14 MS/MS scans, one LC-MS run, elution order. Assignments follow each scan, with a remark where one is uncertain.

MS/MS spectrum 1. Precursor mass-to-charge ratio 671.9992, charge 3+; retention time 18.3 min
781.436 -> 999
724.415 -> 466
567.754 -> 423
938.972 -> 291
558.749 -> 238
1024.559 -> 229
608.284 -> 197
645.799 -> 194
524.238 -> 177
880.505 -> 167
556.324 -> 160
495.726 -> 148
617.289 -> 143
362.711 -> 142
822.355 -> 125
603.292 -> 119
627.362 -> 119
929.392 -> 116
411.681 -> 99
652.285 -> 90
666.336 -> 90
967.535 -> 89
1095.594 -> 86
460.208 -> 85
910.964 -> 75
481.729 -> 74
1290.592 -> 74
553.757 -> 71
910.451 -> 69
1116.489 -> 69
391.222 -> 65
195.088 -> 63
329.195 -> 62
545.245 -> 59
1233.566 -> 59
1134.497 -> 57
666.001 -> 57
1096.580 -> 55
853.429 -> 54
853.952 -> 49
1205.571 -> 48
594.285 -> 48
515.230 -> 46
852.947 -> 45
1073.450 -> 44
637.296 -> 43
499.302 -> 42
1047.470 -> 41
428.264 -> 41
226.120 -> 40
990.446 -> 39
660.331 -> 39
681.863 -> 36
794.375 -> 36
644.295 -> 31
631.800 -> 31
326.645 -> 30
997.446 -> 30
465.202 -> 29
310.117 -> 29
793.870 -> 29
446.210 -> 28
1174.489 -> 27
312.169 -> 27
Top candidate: GYRADGGNAQKDGPARPQR
ID confidence: fairly confident
Alternative assignments: none close
Calculated monoisotopic mass: 2012.9889 Da
Matched intensity: 48%
Explained peaks: 781.44 -> y7 | 724.42 -> y6 | 1024.56 -> y9 | 608.28 -> b12-H2O++ | 645.80 -> b13++ | 556.32 -> y4 | 495.73 -> b10++ | 617.29 -> b12++ | 362.71 -> y6++ | 627.36 -> y5 | 666.34 -> p-NH3+++ | 1290.59 -> b13 | 391.22 -> y7++ | 545.25 -> b5-H2O | 1233.57 -> b12 | 666.00 -> p-H2O+++ | 226.12 -> int. PQ | 990.45 -> b10

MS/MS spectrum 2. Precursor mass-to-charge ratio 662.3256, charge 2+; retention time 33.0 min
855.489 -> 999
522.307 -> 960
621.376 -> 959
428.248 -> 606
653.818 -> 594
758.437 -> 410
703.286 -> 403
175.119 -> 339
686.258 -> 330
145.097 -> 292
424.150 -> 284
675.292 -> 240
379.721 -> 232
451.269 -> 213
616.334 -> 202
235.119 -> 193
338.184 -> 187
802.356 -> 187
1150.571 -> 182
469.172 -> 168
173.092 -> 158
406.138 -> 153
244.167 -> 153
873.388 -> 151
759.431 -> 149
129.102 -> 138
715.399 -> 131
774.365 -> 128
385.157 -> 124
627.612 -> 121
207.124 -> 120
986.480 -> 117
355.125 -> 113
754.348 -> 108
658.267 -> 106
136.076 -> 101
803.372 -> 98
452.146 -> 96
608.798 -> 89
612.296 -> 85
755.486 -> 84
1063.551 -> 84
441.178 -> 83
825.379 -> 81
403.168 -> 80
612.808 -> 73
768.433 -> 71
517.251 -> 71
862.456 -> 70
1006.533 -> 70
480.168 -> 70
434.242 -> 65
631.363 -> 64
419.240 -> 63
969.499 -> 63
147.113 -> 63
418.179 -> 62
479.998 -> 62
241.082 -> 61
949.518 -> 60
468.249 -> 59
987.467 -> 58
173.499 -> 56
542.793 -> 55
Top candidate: (-17.03)-QENNPHVALYR
ID confidence: confident
Alternative assignments: none close
Calculated monoisotopic mass: 1322.6367 Da
Matched intensity: 66%
Explained peaks: 855.49 -> y7 | 522.31 -> y4 | 621.38 -> y5 | 428.25 -> y7++ | 653.82 -> p-NH3++ | 758.44 -> y6 | 703.29 -> b6 | 175.12 -> y1 | 686.26 -> b6-NH3 | 675.29 -> a6 | 379.72 -> y6++ | 451.27 -> y3 | 235.12 -> int. PH | 338.18 -> y2 | 802.36 -> b7 | 469.17 -> b4 | 873.39 -> b8 | 207.12 -> int. PH-CO | 986.48 -> b9 | 355.13 -> b3 | 136.08 -> Imm-Y | 452.15 -> b4-NH3 | 441.18 -> a4 | 434.24 -> y3-NH3 | 241.08 -> b2
Probable second peptide in the scan: TASGGSFVASDVPK [z=2] - 147.11 -> y1 | 173.09 -> b2 | 244.17 -> y2 | 616.33 -> y6 | 715.40 -> y7 | 1006.53 -> y10 | 1063.55 -> y11

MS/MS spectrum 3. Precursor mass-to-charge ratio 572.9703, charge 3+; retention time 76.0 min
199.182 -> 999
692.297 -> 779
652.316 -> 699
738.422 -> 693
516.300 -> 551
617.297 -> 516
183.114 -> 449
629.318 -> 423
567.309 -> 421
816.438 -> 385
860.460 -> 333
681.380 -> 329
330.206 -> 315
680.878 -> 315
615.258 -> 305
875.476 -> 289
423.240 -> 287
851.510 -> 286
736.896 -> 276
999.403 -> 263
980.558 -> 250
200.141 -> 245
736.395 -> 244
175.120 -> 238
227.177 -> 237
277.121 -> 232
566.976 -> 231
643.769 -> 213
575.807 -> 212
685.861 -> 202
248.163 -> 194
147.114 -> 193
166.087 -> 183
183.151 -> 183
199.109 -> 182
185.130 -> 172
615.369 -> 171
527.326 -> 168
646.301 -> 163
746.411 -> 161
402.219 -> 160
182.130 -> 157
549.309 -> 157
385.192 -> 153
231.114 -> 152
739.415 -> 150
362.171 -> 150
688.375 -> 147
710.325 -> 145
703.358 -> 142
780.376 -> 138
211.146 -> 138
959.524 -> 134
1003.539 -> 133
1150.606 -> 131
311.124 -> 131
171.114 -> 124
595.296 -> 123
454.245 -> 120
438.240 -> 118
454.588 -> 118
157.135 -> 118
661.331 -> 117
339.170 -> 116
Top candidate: QVEPLFQHFETLTK
ID confidence: fairly confident
Alternative assignments: none close
Calculated monoisotopic mass: 1715.8883 Da
Matched intensity: 27%
Explained peaks: 738.42 -> y6 | 567.31 -> p-NH3+++ | 681.38 -> y11++ isotope | 680.88 -> y11++ | 875.48 -> y7 | 736.90 -> y12-NH3++ | 200.14 -> a2 | 736.40 -> y12-H2O++ | 566.98 -> p-H2O+++ | 575.81 -> y9++ | 248.16 -> y2 | 147.11 -> y1 | 549.31 -> b5-H2O | 1003.54 -> y8 | 1150.61 -> y9 | 454.25 -> b4 | 438.24 -> y7++ | 339.17 -> b3-H2O

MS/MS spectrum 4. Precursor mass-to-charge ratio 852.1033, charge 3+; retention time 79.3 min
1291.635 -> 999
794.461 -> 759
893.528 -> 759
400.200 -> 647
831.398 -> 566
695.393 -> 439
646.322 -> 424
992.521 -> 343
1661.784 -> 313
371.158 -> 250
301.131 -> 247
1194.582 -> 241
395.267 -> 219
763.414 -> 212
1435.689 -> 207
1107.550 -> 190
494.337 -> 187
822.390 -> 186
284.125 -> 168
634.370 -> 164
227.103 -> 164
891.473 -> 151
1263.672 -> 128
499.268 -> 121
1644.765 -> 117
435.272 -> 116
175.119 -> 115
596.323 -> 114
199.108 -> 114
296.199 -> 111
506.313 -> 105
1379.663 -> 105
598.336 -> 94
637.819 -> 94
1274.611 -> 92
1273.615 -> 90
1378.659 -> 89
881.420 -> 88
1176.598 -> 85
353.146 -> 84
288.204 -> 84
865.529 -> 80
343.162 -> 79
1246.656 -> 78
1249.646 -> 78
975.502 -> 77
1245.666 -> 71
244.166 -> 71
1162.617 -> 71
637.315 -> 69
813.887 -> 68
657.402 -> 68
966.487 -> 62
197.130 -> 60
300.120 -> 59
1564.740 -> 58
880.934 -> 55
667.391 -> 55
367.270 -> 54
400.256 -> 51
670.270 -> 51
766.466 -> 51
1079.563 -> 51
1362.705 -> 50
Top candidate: YHVPVVVVPEGSPSDTQEQAFLR
ID confidence: confident
Alternative assignments: none close
Calculated monoisotopic mass: 2553.2864 Da
Matched intensity: 88%
Explained peaks: 1291.64 -> y11 | 794.46 -> b7 | 893.53 -> b8 | 400.20 -> b3 | 831.40 -> y15++ | 695.39 -> b6 | 646.32 -> y11++ | 992.52 -> y8 | 1661.78 -> y15 | 371.16 -> int. PEGS | 301.13 -> b2 | 1194.58 -> y10 | 395.27 -> int. VPVV | 763.41 -> y6 | 1435.69 -> y13 | 1107.55 -> y9 | 494.34 -> int. PVVVV | 822.39 -> y15-H2O++ | 284.13 -> int. PEG | 634.37 -> y5 | 227.10 -> int. PE | 891.47 -> y7 | 1263.67 -> b12 | 1644.77 -> y15-NH3 | 435.27 -> y3 | 175.12 -> y1 | 596.32 -> b5 | 199.11 -> int. PE-CO | 296.20 -> int. VPV | 506.31 -> y4 | 1379.66 -> y12 isotope | 637.82 -> y11-H2O++ isotope | 1274.61 -> y11-NH3 | 1273.62 -> y11-H2O | 1378.66 -> y12 | 288.20 -> y2 | 865.53 -> a8 | 975.50 -> y8-NH3 | 1245.67 -> b12-H2O | 637.32 -> y11-H2O++ | 197.13 -> int. VP | 300.12 -> int. PSD | 1564.74 -> y14 | 880.93 -> y16++ | 766.47 -> a7

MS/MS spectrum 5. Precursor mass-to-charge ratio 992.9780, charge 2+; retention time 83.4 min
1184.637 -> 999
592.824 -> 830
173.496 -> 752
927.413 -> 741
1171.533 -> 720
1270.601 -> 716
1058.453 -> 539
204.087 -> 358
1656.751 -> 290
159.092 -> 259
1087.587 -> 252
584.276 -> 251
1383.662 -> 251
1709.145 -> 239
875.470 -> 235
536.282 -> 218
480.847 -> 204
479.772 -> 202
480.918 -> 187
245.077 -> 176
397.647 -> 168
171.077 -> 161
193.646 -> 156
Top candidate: SIQDGTIVLMGTYDDGATK
ID confidence: fairly confident
Alternative assignments: none close
Calculated monoisotopic mass: 1983.9459 Da
Matched intensity: 39%
Explained peaks: 927.41 -> y9 | 1171.53 -> y11 | 1270.60 -> y12 | 1058.45 -> y10 | 1656.75 -> y16 | 584.28 -> b6-H2O | 1383.66 -> y13

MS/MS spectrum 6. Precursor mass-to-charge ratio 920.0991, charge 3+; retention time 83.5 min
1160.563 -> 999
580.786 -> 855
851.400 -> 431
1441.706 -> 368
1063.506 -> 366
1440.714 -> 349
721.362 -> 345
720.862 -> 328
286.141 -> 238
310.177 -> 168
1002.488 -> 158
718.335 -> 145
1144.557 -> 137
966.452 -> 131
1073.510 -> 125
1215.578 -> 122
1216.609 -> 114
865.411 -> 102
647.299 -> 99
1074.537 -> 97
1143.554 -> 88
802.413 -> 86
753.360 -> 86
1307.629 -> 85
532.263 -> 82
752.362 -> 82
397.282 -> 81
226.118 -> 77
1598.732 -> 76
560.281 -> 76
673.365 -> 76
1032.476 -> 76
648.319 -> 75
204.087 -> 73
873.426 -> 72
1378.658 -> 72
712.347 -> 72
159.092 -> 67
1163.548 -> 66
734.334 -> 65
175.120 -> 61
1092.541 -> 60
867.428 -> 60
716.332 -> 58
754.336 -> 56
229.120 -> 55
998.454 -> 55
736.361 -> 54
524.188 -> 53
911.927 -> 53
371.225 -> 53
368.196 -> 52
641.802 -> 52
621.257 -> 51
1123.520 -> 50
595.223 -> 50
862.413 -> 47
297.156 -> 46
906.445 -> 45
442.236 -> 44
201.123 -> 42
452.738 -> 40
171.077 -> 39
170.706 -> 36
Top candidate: FSQEEIKNM(+15.99)WAAFPPDVGGNVDYK
ID confidence: fairly confident
Alternative assignments: none close
Calculated monoisotopic mass: 2757.2745 Da
Matched intensity: 40%
Explained peaks: 1160.56 -> y11 | 580.79 -> y11++ | 1063.51 -> y10 | 310.18 -> y2 | 966.45 -> y9 | 1143.55 -> y11-NH3 | 1307.63 -> y12 | 532.26 -> y10++ | 752.36 -> y7 | 1598.73 -> b13 | 1032.48 -> b18++ | 1378.66 -> y13 | 159.09 -> Imm-W | 734.33 -> b6 | 716.33 -> b6-H2O | 621.26 -> b5 | 1123.52 -> b9

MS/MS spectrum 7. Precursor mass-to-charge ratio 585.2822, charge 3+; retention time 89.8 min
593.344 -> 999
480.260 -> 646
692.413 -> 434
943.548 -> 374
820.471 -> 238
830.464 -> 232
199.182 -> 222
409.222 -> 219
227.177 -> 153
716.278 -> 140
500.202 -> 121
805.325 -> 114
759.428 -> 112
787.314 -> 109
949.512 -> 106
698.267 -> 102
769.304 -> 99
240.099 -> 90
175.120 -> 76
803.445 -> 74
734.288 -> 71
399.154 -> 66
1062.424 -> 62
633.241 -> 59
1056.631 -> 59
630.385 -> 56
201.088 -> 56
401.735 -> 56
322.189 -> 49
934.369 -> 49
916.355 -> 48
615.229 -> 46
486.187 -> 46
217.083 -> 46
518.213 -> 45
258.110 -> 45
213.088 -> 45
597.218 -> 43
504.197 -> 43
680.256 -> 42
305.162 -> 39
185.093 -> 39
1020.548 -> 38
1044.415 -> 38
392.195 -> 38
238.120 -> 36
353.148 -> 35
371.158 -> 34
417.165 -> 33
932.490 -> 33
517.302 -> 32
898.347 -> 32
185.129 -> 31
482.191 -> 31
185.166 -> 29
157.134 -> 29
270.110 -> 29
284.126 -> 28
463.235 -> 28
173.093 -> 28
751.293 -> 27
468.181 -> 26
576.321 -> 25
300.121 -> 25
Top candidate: ETADTDTAEQVIASFR
ID confidence: confident
Alternative assignments: none close
Calculated monoisotopic mass: 1752.8166 Da
Matched intensity: 70%
From protein: F-actin cross-linking protein (ACTN2, F1RHL9)
Explained peaks: 593.34 -> y5 | 480.26 -> y4 | 692.41 -> y6 | 820.47 -> y7 | 409.22 -> y3 | 716.28 -> b7-H2O | 500.20 -> b5-H2O | 805.33 -> b8 | 787.31 -> b8-H2O | 949.51 -> y8 | 240.10 -> int. EQ-H2O | 175.12 -> y1 | 803.45 -> y7-NH3 | 734.29 -> b7 | 399.15 -> b4-H2O | 1062.42 -> b10 | 633.24 -> b6 | 201.09 -> int. AE | 401.74 -> y7-H2O++ | 322.19 -> y2 | 934.37 -> b9 | 916.36 -> b9-H2O | 615.23 -> b6-H2O | 217.08 -> int. DT | 518.21 -> b5 | 258.11 -> int. EQ | 213.09 -> b2-H2O | 305.16 -> y2-NH3 | 1020.55 -> y9 | 1044.42 -> b10-H2O | 392.20 -> y3-NH3 | 417.17 -> b4 | 932.49 -> y8-NH3 | 185.13 -> int. IA | 157.13 -> int. IA-CO | 284.13 -> b3-H2O | 463.24 -> y4-NH3 | 173.09 -> int. TA | 576.32 -> y5-NH3
Probable second peptide in the scan: ILLAELEQLK [z=2] - 227.18 -> b2 | 517.30 -> y4 | 630.39 -> y5 | 759.43 -> y6 | 830.46 -> y7 | 943.55 -> y8 | 1056.63 -> y9

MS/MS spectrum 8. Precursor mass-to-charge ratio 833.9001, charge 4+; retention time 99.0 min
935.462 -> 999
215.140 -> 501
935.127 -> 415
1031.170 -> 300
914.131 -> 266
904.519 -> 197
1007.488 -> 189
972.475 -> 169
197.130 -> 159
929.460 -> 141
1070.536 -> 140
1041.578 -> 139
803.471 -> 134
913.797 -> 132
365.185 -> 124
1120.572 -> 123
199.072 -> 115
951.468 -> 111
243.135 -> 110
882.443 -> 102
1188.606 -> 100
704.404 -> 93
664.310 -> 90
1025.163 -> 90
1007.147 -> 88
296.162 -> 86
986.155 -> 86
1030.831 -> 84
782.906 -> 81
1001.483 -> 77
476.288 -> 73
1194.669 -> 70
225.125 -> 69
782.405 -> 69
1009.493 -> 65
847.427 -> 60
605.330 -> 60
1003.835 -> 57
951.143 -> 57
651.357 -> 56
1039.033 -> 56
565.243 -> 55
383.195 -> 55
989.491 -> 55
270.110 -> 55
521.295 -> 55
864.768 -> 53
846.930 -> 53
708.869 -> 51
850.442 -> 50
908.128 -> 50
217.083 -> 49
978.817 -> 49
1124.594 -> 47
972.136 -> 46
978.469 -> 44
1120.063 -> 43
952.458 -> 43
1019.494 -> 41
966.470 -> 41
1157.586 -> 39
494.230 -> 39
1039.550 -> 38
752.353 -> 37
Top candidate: EIASEPDNTHVYNVAEFDLM(+15.99)HTVVESLTR
ID confidence: confident
Alternative assignments: none close
Calculated monoisotopic mass: 3331.5667 Da
Matched intensity: 64%
Explained peaks: 935.46 -> y24+++ isotope | 215.14 -> a2 | 935.13 -> y24+++ | 1031.17 -> y27+++ isotope | 904.52 -> y8 | 1007.49 -> y26+++ isotope | 1070.54 -> y18++ | 1041.58 -> y9 | 803.47 -> y7 | 243.14 -> b2 | 882.44 -> y15++ | 1188.61 -> y10 | 704.40 -> y6 | 664.31 -> int. PDNTHV | 1007.15 -> y26+++ | 296.16 -> b3-H2O | 1030.83 -> y27+++ | 782.91 -> y13++ isotope | 476.29 -> y4 | 225.13 -> b2-H2O | 782.41 -> y13++ | 847.43 -> y14++ isotope | 605.33 -> y5 | 651.36 -> y11++ | 565.24 -> int. PDNTH | 383.20 -> b4-H2O | 521.30 -> y9++ | 846.93 -> y14++ | 708.87 -> y12++ | 850.44 -> y15-CH4SO++ | 1120.06 -> y19++

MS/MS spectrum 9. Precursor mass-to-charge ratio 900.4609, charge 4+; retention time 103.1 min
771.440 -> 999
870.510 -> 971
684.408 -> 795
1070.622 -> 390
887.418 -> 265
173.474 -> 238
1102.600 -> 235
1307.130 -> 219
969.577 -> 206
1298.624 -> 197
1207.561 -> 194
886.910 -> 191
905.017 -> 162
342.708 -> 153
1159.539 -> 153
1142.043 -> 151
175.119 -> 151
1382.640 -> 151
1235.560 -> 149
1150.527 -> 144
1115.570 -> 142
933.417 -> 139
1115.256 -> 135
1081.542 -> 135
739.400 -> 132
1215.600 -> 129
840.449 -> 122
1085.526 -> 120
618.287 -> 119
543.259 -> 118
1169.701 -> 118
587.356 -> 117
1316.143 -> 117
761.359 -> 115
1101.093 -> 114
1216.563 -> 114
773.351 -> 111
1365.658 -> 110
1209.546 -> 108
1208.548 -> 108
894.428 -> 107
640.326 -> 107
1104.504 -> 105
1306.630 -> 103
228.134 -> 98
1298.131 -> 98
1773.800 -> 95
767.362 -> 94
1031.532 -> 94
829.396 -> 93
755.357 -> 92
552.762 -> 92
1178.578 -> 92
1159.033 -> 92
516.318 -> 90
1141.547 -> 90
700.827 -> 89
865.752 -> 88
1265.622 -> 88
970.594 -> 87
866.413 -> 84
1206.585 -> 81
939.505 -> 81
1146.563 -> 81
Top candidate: QQTPDRPSPNMFYIDPEKGDIVTVVSPALLDR
ID confidence: fairly confident
Alternative assignments: none close
Calculated monoisotopic mass: 3597.8137 Da
Matched intensity: 59%
Explained peaks: 771.44 -> y7 | 870.51 -> y8 | 684.41 -> y6 | 1070.62 -> y10 | 887.42 -> b15-H2O++ isotope | 1307.13 -> b23-NH3++ | 969.58 -> y9 | 886.91 -> b15-H2O++ | 905.02 -> y17++ | 342.71 -> y6++ | 1159.54 -> b20++ isotope | 175.12 -> y1 | 1382.64 -> b12-NH3 | 1235.56 -> b11-NH3 | 1150.53 -> b20-NH3++ | 618.29 -> b11-NH3++ | 1169.70 -> y11 | 587.36 -> y5 | 773.35 -> b13-NH3++ | 1104.50 -> b10-NH3 | 1306.63 -> b23-H2O++ | 1773.80 -> b15-NH3 | 829.40 -> b14-H2O++ | 552.76 -> b10-NH3++ | 1159.03 -> b20++ | 516.32 -> y4 | 1206.59 -> b21-H2O++

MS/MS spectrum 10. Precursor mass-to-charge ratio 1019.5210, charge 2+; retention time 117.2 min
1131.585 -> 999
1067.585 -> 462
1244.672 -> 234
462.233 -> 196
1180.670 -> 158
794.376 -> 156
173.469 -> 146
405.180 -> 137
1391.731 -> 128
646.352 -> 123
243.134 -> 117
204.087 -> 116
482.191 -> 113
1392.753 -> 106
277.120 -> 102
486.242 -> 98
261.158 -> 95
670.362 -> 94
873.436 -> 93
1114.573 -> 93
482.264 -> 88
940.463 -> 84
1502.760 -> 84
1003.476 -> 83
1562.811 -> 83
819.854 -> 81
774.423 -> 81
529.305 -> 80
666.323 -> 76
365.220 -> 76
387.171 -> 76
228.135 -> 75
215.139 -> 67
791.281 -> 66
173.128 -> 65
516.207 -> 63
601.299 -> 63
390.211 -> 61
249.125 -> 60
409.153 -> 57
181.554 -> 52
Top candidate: IEFEQFLPM(+15.99)LQAISNNK
ID confidence: confident
Alternative assignments: none close
Calculated monoisotopic mass: 2037.0241 Da
Matched intensity: 66%
Explained peaks: 1131.59 -> y10 | 1067.59 -> y10-CH4SO | 1244.67 -> y11 | 462.23 -> y4 | 1180.67 -> y11-CH4SO | 794.38 -> b6 | 405.18 -> int. FEQ | 1391.73 -> y12 | 646.35 -> y6 | 243.13 -> b2 | 277.12 -> int. EF | 486.24 -> int. PM(+15.99)LQ | 261.16 -> y2 | 670.36 -> int. PM(+15.99)LQAI | 1114.57 -> y10-NH3 | 1502.76 -> y13-NH3 | 774.42 -> y7 | 215.14 -> a2 | 249.13 -> int. EF-CO

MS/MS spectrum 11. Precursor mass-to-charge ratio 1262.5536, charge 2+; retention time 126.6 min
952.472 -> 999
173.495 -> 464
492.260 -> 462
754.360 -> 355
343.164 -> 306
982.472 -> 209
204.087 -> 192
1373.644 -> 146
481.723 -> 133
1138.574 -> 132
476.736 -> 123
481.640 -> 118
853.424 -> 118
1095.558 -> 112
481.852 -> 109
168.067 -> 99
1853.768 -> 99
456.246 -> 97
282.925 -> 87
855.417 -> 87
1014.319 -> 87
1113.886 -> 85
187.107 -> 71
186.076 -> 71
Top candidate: DVQLESGC(+58.01)NFDYIEVFDGPYR
ID confidence: fairly confident
Alternative assignments: none close
Calculated monoisotopic mass: 2523.0900 Da
Matched intensity: 39%
Explained peaks: 492.26 -> y4 | 754.36 -> y6 | 343.16 -> b3 | 982.47 -> y8 | 1373.64 -> y11 | 853.42 -> y7 | 1095.56 -> y9 | 456.25 -> b4 | 187.11 -> a2

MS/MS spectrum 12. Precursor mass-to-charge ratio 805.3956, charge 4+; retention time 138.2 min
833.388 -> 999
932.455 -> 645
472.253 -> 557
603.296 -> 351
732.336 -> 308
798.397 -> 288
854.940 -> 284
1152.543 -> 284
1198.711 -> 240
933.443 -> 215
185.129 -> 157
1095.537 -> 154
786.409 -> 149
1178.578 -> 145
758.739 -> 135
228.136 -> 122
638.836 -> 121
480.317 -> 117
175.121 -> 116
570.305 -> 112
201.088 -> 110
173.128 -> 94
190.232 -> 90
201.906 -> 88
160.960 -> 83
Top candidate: LAASEAATAITHQAMQILGGMGYVTEMPAER
ID confidence: fairly confident
Alternative assignments: none close
Calculated monoisotopic mass: 3217.5570 Da
Matched intensity: 77%
Explained peaks: 833.39 -> y7 | 932.46 -> y8 | 472.25 -> y4 | 603.30 -> y5 | 732.34 -> y6 | 798.40 -> b16++ | 854.94 -> b17++ | 1152.54 -> y10 | 933.44 -> y17-NH3++ | 185.13 -> b2 | 786.41 -> b9 | 228.14 -> int. LGG | 175.12 -> y1 | 201.09 -> int. EA

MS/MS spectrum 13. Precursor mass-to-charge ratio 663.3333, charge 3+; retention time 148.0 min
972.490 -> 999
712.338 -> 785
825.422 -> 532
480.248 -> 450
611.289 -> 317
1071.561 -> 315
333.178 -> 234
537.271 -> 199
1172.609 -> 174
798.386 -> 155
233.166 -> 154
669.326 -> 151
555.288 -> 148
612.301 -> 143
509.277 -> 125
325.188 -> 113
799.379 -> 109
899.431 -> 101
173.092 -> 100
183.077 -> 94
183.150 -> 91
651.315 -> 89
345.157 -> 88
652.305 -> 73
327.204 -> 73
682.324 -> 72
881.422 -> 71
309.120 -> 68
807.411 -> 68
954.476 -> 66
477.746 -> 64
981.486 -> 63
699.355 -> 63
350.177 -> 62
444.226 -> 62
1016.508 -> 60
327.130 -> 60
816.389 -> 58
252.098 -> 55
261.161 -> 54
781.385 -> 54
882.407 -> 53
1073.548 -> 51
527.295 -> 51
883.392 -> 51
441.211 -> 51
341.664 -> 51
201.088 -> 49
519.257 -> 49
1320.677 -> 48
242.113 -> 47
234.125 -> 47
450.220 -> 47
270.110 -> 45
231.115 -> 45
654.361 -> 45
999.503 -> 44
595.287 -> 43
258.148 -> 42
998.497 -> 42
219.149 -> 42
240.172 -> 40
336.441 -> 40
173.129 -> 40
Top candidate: EASGPINFTVFLTMFGEK
ID confidence: confident
Alternative assignments: none close
Calculated monoisotopic mass: 1986.9761 Da
Matched intensity: 72%
Explained peaks: 972.49 -> y8 | 712.34 -> y6 | 825.42 -> y7 | 480.25 -> y4 | 611.29 -> y5 | 1071.56 -> y9 | 333.18 -> y3 | 537.27 -> b6-H2O | 1172.61 -> y10 | 798.39 -> b8-H2O | 233.17 -> int. FL-CO | 669.33 -> b7 | 325.19 -> int. PIN | 899.43 -> b9-H2O | 173.09 -> a2 | 183.08 -> b2-H2O | 651.32 -> b7-H2O | 807.41 -> y7-H2O | 954.48 -> y8-H2O | 477.75 -> y8-H2O++ | 1016.51 -> b10 | 327.13 -> b4-H2O | 816.39 -> b8 | 261.16 -> int. FL | 201.09 -> b2 | 242.11 -> int. SGP | 270.11 -> b3-H2O | 999.50 -> b10-H2O isotope | 258.15 -> y2-H2O | 998.50 -> b10-H2O

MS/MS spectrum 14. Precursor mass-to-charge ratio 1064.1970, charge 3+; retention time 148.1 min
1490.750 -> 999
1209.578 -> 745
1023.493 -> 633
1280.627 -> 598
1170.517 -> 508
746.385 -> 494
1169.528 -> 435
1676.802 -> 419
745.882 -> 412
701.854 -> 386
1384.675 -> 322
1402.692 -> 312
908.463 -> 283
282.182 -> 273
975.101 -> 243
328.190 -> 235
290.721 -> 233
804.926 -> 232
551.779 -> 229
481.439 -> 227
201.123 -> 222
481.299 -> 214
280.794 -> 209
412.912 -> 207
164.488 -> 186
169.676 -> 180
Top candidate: QDATSTINSIASNVIGQPLAWDFVQSNWK
ID confidence: tentative
Alternative assignments: none close
Explained peaks: 1490.75 -> y12 | 1209.58 -> y9 | 1023.49 -> y8 | 1280.63 -> y10 | 746.39 -> y12++ isotope | 745.88 -> y12++ | 1384.68 -> b14-H2O | 1402.69 -> b14 | 908.46 -> y7 | 282.18 -> int. PLA | 201.12 -> int. SI

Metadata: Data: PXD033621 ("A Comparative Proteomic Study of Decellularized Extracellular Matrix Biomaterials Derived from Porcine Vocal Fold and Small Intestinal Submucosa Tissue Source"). Source organism: Sus scrofa. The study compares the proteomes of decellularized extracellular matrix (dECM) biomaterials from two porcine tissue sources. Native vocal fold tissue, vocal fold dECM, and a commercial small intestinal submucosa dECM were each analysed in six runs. Sample details: material: vocal fold; treatment: decellularized. The peptides result from digestion with trypsin. Spectrometer: Orbitrap Fusion.